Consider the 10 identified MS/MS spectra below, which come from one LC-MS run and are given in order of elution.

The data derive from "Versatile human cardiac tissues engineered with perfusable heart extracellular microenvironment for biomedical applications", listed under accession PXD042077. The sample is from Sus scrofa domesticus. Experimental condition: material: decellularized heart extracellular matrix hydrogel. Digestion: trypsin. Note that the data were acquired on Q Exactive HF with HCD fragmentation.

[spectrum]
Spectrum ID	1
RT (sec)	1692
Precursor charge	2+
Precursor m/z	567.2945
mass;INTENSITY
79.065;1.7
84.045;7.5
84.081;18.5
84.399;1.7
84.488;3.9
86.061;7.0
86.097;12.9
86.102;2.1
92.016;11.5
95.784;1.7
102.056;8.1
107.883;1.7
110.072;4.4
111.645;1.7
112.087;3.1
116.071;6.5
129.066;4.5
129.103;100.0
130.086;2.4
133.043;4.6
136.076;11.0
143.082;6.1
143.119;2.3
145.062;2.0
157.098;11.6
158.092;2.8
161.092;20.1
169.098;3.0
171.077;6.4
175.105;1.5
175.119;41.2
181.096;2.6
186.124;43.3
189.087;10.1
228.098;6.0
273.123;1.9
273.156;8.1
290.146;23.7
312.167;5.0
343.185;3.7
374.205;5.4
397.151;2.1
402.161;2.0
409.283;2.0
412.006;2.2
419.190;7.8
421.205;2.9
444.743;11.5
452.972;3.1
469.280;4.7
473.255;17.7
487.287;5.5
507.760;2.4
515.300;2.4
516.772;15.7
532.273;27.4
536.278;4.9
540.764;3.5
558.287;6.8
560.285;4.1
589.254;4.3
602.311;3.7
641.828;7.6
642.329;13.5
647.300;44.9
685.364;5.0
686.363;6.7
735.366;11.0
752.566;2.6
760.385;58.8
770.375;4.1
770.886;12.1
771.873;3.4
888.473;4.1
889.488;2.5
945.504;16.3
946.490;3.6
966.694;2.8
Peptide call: TSGKLDIEDR
Reliability: 99%
Runners-up: nothing close
Formula: C46H80N14O19
Order not shown by the fragments: none
Peak identities:
760.385: y6
647.300: y5
186.124: internal GK
175.119: y1
532.273: y4
290.146: y2
161.092: a2
84.081: imm(K-17)
473.255: y8^2
945.504: y8
516.772: y9^2
86.097: imm(L/I)
444.743: y7^2
189.087: b2
273.156: internal SGK
102.056: imm(E)
419.190: y3
84.045: imm(E-18)
558.287: precursor-18^2
171.077: b2-18
228.098: b3-18
487.287: b5
374.205: b4
469.280: b5-18
888.473: y7
602.311: b6
112.087: imm(R-17)
158.092: y1-17
507.760: y9-18^2
402.161: y3-17
145.062: internal SG
273.123: y2-17

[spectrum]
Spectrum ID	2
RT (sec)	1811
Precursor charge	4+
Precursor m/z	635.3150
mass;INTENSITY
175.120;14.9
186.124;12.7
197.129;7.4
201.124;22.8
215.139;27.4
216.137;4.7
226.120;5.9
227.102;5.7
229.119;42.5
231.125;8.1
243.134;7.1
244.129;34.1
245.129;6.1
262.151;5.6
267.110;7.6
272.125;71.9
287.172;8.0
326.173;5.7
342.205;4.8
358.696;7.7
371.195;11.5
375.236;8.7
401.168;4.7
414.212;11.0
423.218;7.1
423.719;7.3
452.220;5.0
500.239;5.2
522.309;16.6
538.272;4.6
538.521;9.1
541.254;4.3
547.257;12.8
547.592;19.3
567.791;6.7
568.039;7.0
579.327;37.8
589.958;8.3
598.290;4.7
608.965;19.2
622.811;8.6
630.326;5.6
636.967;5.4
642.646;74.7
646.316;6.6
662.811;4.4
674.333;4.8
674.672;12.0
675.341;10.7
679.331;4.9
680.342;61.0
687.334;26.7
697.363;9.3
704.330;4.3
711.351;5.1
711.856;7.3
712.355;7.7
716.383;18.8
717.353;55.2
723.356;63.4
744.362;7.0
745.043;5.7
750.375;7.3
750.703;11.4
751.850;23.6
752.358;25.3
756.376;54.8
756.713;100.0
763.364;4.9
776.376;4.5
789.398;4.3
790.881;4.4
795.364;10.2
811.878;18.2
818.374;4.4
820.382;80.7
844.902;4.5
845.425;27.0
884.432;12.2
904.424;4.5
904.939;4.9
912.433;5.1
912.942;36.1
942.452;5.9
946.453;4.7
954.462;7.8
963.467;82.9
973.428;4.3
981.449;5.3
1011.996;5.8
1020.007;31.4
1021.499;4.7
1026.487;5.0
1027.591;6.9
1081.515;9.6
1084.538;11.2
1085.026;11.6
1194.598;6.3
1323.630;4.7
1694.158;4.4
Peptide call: DGVVEITGKHEERQDEHGFISR
Reliability: 99%
Runners-up: nothing close
Formula: C107H168N34O38
Order not shown by the fragments: D1-G2, R13-D15
Peak identities:
756.713: y19^3 iso1
963.467: y16^2
820.382: y13^2
642.646: y16^3
272.125: b3
723.356: y18^3
680.342: y17^3
717.353: b13-17^2
756.376: y19^3
229.119: internal VE
579.327: y5
912.942: y15^2
244.129: a3
1020.007: y17^2
215.139: internal IT
845.425: y7
687.334: y11^2
751.850: y12^2
201.124: internal IS
547.592: y13^3 iso1
608.965: y15^3
716.383: y6
811.878: y13-17^2
522.309: y4
175.120: y1
547.257: y13^3
186.124: internal GK
884.432: y14^2
371.195: b4
1084.538: y18^2
414.212: y7-18^2
375.236: y3
622.811: y10^2
589.958: y14^3
287.172: internal TGK
954.462: y16-18^2
358.696: y6^2
267.110: internal HE
197.129: internal IT-18
423.719: y7^2 iso1
423.218: y7^2
243.134: internal EI
245.129: y2-17
942.452: y8-18
262.151: y2
500.239: b5
342.205: internal VEI
904.424: y15-17^2
789.398: y20^3

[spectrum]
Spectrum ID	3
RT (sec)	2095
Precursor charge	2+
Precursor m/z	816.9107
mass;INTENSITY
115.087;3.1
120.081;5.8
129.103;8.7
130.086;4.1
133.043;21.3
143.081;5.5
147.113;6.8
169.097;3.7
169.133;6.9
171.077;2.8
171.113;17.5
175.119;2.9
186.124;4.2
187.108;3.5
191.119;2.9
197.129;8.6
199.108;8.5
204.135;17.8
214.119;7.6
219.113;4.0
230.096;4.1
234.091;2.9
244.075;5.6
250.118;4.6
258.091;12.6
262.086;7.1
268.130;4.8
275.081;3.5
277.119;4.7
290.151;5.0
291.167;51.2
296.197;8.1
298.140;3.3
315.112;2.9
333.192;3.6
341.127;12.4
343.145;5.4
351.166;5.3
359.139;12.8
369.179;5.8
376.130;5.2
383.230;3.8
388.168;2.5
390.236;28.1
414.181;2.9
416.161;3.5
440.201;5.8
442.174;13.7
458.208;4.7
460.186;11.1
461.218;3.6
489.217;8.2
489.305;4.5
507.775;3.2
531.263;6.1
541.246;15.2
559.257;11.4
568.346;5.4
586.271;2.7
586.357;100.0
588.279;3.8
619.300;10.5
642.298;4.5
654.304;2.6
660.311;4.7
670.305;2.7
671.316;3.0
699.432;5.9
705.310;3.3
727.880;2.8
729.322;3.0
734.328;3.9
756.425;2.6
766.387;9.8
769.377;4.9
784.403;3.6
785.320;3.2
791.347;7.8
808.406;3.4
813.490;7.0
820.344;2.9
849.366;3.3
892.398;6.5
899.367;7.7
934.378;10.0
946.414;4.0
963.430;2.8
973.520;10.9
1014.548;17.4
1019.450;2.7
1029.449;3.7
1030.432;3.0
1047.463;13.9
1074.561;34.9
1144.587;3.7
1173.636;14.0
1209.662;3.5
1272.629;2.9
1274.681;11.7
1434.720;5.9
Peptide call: TPC[+57.0215]TVTC[+57.0215]NIPVVSGK
Reliability: 99%
Runners-up: nothing close
Formula: C68H117N19O23S2
Order not shown by the fragments: none
Peak identities:
586.357: y6
291.167: y3
1074.561: y10
390.236: y4
133.043: imm(C(cam))
204.135: y2
171.113: a2
541.246: b5-18
1173.636: y11
1047.463: b9
442.174: b4-18
359.139: b3
258.091: internal PC[+57.0215]
341.127: b3-18
1274.681: y12
559.257: b5
460.186: b4
973.520: y9
934.378: b8
766.387: y14^2
129.103: y1-18
197.129: internal PV
199.108: b2
489.217: internal TC[+57.0215]NI
296.197: internal PVV
262.086: internal C[+57.0215]T
813.490: y8
169.133: internal PV-28
147.113: y1
531.263: a5
1434.720: y13
244.075: internal C[+57.0215]T-18
568.346: y6-18
376.130: internal TC[+57.0215]N
458.208: internal PC[+57.0215]TV
660.311: b6
489.305: y5
642.298: b6-18
186.124: y2-18
230.096: internal PC[+57.0215]-28
130.086: y1-17
383.230: internal PVVS
1029.449: b9-18
275.081: internal C[+57.0215]N
187.108: y2-17
1030.432: b9-17
234.091: internal C[+57.0215]T-28
388.168: internal C[+57.0215]NI

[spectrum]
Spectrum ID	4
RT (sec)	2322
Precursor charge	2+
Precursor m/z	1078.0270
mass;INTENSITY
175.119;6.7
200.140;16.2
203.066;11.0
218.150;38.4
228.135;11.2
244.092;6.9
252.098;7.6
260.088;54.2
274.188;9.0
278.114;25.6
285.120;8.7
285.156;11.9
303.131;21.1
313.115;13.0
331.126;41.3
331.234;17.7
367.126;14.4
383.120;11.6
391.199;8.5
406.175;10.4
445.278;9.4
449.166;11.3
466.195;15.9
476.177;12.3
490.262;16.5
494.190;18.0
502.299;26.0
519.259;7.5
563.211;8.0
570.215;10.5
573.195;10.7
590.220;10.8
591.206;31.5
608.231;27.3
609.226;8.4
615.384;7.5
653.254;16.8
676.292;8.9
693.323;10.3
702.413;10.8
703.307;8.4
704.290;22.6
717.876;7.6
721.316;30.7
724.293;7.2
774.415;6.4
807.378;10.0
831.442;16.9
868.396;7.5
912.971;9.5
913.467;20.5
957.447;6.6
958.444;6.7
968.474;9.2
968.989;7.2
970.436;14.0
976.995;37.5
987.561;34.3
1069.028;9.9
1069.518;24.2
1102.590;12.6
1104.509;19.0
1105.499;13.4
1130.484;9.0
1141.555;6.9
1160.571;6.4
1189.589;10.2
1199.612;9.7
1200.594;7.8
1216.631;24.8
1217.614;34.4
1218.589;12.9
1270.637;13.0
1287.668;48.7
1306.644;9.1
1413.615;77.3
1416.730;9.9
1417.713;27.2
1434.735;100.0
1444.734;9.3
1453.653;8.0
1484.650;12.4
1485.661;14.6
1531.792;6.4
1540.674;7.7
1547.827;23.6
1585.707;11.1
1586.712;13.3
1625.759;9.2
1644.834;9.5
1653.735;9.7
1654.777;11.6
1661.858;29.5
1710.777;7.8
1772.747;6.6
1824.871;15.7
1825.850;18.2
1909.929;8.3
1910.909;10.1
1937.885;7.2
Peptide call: SDGAYNIFANDRESLGNLAK
Reliability: 99%
Runners-up: nothing close
Formula: C92H143N27O33
Order not shown by the fragments: S1-D2, R12-E13, A19-K20
Peak identities:
1434.735: y13
260.088: b3
1287.668: y12
331.126: b4
218.150: y2
976.995: y18^2
987.561: y9
591.206: b6-17
721.316: b7
1661.858: y15
608.231: b6
1417.713: y13-17
502.299: y5
278.114: internal YN
1216.631: y11
1069.518: precursor-17^2
1547.827: y14
704.290: b7-17
303.131: a4
913.467: y16^2 iso1
494.190: b5
331.234: y3
200.140: y2-18
466.195: a5
1270.637: y12-17
313.115: b4-18
1102.590: y10
476.177: b5-18
285.156: internal LGN
228.135: internal NI
203.066: b2
590.220: b6-18
702.413: y7
406.175: internal GAYN
693.323: a7
1069.028: precursor-18^2
1416.730: y13-18
1199.612: y11-17
1653.735: b15
912.971: y16^2
1644.834: y15-17
445.278: y4
968.474: y18-17^2
1625.759: a15
391.199: internal YNI
703.307: b7-18
1453.653: b13
1710.777: b16
1540.674: b14
717.876: y13^2
868.396: b8
615.384: y6
1937.885: b18
244.092: internal DGA
774.415: y14^2

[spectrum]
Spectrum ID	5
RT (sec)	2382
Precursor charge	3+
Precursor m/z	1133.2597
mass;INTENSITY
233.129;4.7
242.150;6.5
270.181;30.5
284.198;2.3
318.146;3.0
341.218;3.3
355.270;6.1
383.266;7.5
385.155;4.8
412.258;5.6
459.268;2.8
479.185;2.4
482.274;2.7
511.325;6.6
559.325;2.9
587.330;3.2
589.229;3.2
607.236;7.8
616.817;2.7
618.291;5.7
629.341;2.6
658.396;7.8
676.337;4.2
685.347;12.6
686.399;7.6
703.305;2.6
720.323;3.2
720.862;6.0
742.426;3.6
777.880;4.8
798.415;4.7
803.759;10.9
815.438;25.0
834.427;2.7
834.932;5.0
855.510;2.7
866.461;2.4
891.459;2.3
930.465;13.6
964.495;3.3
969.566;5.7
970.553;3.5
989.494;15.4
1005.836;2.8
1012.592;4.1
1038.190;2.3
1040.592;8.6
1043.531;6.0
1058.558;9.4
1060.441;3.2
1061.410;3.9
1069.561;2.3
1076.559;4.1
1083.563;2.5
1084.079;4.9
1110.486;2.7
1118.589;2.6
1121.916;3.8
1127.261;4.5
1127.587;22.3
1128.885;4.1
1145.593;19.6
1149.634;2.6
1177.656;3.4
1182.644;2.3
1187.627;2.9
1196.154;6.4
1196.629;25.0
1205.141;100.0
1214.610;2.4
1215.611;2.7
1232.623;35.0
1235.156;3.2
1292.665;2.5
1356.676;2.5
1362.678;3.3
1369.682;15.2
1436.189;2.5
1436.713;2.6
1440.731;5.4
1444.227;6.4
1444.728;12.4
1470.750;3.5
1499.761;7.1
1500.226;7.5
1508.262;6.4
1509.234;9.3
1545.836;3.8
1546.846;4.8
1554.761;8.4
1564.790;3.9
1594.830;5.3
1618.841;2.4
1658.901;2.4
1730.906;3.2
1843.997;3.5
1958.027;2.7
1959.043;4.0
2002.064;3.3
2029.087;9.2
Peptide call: VAVIQFSEDPRVEFLLNAHSSKDEVQNAVR
Reliability: 99%
Runners-up: nothing close
Formula: C149H237N43O48
Order not shown by the fragments: V1-A2, S7-D9, P10-E13, F14-L15, N27-R30
Peak identities:
1205.141: y21^2
1232.623: y11
270.181: b3
815.438: y7
1196.629: y21-17^2
1127.587: precursor-17^3
1145.593: y10
989.494: b9
1369.682: y12
930.465: y8
685.347: y12^2
1444.728: y25^2 iso1
1058.558: y9
2029.087: b18
1554.761: y14
658.396: b6
686.399: y6
383.266: b4
511.325: b5
242.150: internal IQ
1508.262: y26^2
1444.227: y25^2
355.270: a4
720.862: y13^2
1043.531: y27^3
412.258: internal AVIQ
1440.731: y13
834.932: y15^2 iso1
777.880: y14^2
798.415: y7-17
1127.261: precursor-18^3
676.337: y12-18^2
1076.559: y28^3
1959.043: b17 iso1
1564.790: y27^2
742.426: internal PRVEFL
1843.997: b16
1470.750: b13
341.218: internal VIQ
964.495: y17^2
1730.906: b15
587.330: y5
459.268: y4
482.274: internal PRVE
616.817: y11^2
834.427: y15^2
1958.027: b17
1215.611: y11-17
1118.589: b20-17^2
629.341: internal PRVEF
1083.563: b19^2
1356.676: b24^2
1214.610: y11-18
284.198: internal AVI
1069.561: y19-18^2

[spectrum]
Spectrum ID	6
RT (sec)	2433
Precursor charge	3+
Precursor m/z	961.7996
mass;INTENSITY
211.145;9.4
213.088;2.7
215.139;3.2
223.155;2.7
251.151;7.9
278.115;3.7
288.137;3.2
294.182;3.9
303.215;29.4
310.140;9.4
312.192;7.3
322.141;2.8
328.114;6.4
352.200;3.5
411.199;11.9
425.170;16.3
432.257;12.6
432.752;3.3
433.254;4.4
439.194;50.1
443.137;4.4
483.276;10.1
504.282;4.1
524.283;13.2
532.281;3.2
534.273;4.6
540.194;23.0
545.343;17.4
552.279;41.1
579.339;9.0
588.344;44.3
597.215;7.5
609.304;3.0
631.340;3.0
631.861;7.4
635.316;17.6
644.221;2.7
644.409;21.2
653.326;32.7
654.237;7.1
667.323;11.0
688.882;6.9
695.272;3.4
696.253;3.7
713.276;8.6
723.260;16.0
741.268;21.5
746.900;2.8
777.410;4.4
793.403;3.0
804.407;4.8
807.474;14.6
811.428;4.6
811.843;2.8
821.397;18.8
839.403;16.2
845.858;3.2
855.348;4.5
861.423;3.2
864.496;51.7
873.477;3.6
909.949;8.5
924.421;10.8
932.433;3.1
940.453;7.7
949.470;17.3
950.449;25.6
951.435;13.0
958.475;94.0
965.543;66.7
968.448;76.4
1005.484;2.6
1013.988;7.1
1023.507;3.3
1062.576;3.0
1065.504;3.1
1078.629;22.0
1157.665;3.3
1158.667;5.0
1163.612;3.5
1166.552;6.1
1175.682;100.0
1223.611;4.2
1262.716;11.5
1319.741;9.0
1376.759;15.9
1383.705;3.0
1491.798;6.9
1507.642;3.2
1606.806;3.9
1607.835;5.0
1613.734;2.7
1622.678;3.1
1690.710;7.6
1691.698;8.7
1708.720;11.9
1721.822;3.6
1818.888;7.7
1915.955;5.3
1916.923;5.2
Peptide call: DSVHLTWEPPDDDGGSPLTGYVIEKR
Reliability: 99%
Runners-up: nothing close
Formula: C127H191N33O44
Order not shown by the fragments: D1-H4, K25-R26
Peak identities:
1175.682: y10
958.475: y18^2
968.448: b8
965.543: y8
864.496: y7
439.194: b4
588.344: y10^2
552.279: b5
653.326: b6
303.215: y2
540.194: internal PPDDD
1078.629: y9
644.409: y5
821.397: b7-18
635.316: b6-18
545.343: y4
949.470: y18-18^2
425.170: internal PPDD
839.403: b7
1376.759: y13
807.474: y6
524.283: a5
432.257: y3
1708.720: b16
411.199: b7-18^2
1262.716: y11
483.276: y8^2
310.140: internal PPD
211.145: internal PL
1319.741: y12
579.339: y10-18^2
909.949: y17^2
251.151: internal HL
1818.888: y17
940.453: a8
1690.710: b16-18
597.215: internal PPDDDG
631.861: y11^2
312.192: internal PLT
1013.988: y19-18^2
688.882: y13^2
328.114: internal PDD
1166.552: y21^2
1915.955: y18
534.273: b5-18
1606.806: y15
294.182: internal PLT-18
352.200: internal HLT
1157.665: y10-18
432.752: y7^2
532.281: internal PLTGY
1507.642: b13
845.858: b16-18^2
288.137: internal TW
861.423: y16^2
215.139: internal LT
1065.504: b9
322.141: internal TGY
223.155: internal HL-28
213.088: internal PD

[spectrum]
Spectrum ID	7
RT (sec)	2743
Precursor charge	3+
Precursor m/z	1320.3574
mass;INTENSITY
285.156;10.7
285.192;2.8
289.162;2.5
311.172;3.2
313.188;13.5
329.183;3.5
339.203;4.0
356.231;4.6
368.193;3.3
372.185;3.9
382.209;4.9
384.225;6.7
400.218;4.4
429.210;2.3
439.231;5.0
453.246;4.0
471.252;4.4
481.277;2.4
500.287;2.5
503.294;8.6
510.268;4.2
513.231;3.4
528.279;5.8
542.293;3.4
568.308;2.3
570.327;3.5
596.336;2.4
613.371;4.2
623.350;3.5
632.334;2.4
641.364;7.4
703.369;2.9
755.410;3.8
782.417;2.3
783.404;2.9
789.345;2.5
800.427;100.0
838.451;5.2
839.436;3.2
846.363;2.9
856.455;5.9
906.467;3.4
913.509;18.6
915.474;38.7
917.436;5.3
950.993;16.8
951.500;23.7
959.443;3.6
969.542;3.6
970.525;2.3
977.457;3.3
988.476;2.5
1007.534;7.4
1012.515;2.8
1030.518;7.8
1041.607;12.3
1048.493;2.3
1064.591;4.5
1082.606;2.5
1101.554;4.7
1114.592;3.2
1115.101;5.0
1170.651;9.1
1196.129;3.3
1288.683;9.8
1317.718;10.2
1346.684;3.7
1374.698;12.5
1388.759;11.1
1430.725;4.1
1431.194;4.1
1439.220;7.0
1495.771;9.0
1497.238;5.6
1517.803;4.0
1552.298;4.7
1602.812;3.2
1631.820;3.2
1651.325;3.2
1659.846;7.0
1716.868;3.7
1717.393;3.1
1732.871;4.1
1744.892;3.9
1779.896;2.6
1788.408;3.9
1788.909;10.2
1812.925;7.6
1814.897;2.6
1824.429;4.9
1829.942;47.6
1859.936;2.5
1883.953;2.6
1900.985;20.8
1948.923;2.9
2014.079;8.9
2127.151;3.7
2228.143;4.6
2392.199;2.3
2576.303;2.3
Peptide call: AAVAASGLNTLLEGDGQYTLLAPTNEAFEKIPAETLNR
Reliability: 99%
Runners-up: nothing close
Formula: C174H280N46O59
Order not shown by the fragments: A1-A4, G14-D15, G16-Q17, T35-L36, N37-R38
Peak identities:
800.427: y7
1829.942: y16
915.474: y16^2
951.500: y17^2 iso1
1900.985: y17
913.509: y8
950.993: y17^2
313.188: b4
1374.698: y25^2
1041.607: y9
1388.759: y12
285.156: internal GLN
1788.909: y33^2 iso1
1317.718: y11
1288.683: y23^2
1170.651: y10
1495.771: y27^2
2014.079: y18
503.294: y4
1812.925: y16-17
1007.534: y18^2
641.364: b8
1439.220: y26^2
1659.846: y30^2
384.225: b5
856.455: b10
528.279: b7
838.451: b10-18
1115.101: y20^2 iso1
1552.298: y28^2
356.231: a5
471.252: b6
510.268: b7-18
613.371: a8
1430.725: y26-17^2
1732.871: y15
1517.803: y13
453.246: b6-18
372.185: internal SGLN
1788.408: y33^2
1744.892: y32^2
755.410: b9
2127.151: y19
969.542: b11
623.350: b8-18
329.183: internal LNT
906.467: y16-18^2
513.231: internal PTNEA
1196.129: y21^2
1631.820: y14
1651.325: y30-17^2
1114.592: y20^2
311.172: internal LNT-18
1602.812: y29^2
839.436: b10-17
703.369: y6
783.404: y7-17
285.192: a4
1779.896: y33-17^2
1883.953: y17-17
1814.897: b19-18
289.162: y2
500.287: a7
1082.606: b12
632.334: y5
2576.303: y23
782.417: y7-18

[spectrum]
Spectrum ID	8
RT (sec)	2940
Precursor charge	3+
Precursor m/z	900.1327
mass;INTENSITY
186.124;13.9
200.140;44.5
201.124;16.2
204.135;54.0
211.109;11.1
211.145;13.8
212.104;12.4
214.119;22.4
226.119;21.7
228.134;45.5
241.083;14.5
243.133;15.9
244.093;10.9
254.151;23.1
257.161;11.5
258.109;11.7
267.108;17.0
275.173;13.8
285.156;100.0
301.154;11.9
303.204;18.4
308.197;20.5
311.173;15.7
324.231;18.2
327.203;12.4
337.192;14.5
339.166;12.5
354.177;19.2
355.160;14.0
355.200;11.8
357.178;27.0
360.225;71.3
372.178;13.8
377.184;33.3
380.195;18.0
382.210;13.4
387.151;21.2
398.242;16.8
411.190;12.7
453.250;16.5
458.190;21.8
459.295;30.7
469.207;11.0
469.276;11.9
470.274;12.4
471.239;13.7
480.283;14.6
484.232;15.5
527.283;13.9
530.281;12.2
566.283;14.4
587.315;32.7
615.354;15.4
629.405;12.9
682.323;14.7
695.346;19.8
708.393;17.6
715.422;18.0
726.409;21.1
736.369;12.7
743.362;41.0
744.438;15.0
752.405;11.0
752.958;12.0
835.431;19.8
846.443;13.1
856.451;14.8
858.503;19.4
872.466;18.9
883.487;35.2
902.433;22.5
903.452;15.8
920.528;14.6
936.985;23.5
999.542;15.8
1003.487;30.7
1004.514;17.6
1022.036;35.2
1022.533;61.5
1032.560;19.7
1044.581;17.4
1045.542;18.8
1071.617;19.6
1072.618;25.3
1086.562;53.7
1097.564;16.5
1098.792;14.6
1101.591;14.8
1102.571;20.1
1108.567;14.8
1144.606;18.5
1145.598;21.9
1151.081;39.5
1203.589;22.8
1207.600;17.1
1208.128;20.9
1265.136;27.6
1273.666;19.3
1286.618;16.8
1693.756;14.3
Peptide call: AVNLEEGIEYEFRVYAENIVGVGK
Reliability: 90%
Runners-up: nothing close
Formula: C122H188N30O39
Order not shown by the fragments: A1-N3, G7-I8, Y10-E11, F12-I19, G23-K24
Peak identities:
285.156: b3
360.225: y4
1022.533: y18^2 iso1
204.135: y2
1086.562: y19^2
1151.081: y20^2
1022.036: y18^2
459.295: y5
357.178: internal NLE
936.985: y16^2
214.119: internal GVG
726.409: y13^2
695.346: b7-18
872.466: y15^2
303.204: y3
398.242: b4
527.283: b5
186.124: y2-18
372.178: internal LEE
339.166: internal NLE-18
327.203: internal VNL
257.161: a3

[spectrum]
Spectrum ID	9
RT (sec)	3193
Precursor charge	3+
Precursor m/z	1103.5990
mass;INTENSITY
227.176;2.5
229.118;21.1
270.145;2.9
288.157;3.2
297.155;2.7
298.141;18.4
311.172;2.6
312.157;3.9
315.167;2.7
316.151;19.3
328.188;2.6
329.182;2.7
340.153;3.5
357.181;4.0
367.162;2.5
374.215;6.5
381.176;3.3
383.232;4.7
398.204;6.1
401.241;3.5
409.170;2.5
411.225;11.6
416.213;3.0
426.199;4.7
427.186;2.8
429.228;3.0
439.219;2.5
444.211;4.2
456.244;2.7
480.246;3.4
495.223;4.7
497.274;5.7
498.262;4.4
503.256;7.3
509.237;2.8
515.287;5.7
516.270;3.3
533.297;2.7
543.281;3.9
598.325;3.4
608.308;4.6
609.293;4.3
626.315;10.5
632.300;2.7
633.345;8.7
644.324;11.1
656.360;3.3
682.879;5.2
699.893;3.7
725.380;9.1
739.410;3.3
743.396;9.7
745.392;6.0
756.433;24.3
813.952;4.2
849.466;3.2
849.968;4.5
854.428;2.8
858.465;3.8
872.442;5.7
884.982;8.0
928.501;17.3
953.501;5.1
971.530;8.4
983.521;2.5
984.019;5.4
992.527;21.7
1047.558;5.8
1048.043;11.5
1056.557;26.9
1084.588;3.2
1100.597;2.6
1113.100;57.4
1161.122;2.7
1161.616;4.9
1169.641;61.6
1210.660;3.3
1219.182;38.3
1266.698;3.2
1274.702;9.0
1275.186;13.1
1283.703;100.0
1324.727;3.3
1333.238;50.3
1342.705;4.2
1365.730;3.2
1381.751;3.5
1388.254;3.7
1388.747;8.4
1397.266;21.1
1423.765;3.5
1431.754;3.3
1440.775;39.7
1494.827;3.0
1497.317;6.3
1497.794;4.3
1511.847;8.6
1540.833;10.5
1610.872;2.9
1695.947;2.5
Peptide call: VESLSQVEVILQQSAADIARAELLLEEAQR
Reliability: 99%
Runners-up: nothing close
Formula: C142H242N40O50
Order not shown by the fragments: V1-E2, A19-A21, E22-L23, A28-R30
Peak identities:
1283.703: y23^2
1169.641: y21^2
1113.100: y20^2
1333.238: y24^2
1440.775: y26^2
1219.182: y22^2
1056.557: y19^2
756.433: y13^2
992.527: y18^2
229.118: b2
1397.266: y25^2
316.151: b3
298.141: b3-18
928.501: y17^2
1275.186: y23-17^2
411.225: b4-18
1048.043: y19-17^2
644.324: b6
626.315: b6-18
1540.833: b14
743.396: b7
725.380: b7-18
1274.702: y23-18^2
1511.847: y13
1388.747: y25-17^2
884.982: y16^2
503.256: y4
374.215: y3
1497.317: y27^2
745.392: y6
1047.558: y19-18^2
872.442: b8
984.019: y18-17^2
953.501: b9-18
1161.616: b22-17^2 iso1
849.968: y15^2 iso1
498.262: b5-18
813.952: y14^2
444.211: internal SQVE
858.465: y7
699.893: y12^2
1388.254: y25-18^2
1381.751: y12-17
401.241: a4
1431.754: y26-18^2
516.270: b5
1210.660: y22-17^2
1324.727: y24-17^2
849.466: y15^2
288.157: a3
1084.588: b10
416.213: internal SLSQ
429.228: b4
1494.827: y13-17
854.428: b8-18
456.244: internal QVEV
315.167: internal SQV
632.300: y5
1161.122: b22-17^2
297.155: internal SQV-18
329.182: internal LSQ
1100.597: y9
311.172: internal LSQ-18
328.188: internal VEV
227.176: internal IL
983.521: y18-18^2

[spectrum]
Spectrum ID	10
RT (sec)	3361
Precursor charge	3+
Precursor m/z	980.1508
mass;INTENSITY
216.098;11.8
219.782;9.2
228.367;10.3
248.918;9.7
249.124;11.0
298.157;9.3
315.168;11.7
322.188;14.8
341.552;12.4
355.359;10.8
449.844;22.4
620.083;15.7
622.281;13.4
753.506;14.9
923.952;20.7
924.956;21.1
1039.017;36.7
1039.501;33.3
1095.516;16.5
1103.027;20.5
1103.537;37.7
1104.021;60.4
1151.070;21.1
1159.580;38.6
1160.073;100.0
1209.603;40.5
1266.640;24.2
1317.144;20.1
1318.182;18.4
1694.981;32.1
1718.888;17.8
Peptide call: ASFTNVIETQFTVSGLTEDQRYEFR
Reliability: 90%
Runners-up: nothing close
Formula: C130H196N34O44
Order not shown by the fragments: A1-F3, T9-L16, T17-E23, F24-R25
Peak identities:
1160.073: y19^2
1209.603: y20^2
1103.537: y18^2
1039.017: y17^2
1266.640: y21^2
1151.070: y19-18^2
1317.144: y22^2
322.188: y2
622.281: y9^2
216.098: internal TN
315.168: internal TNV
249.124: internal FT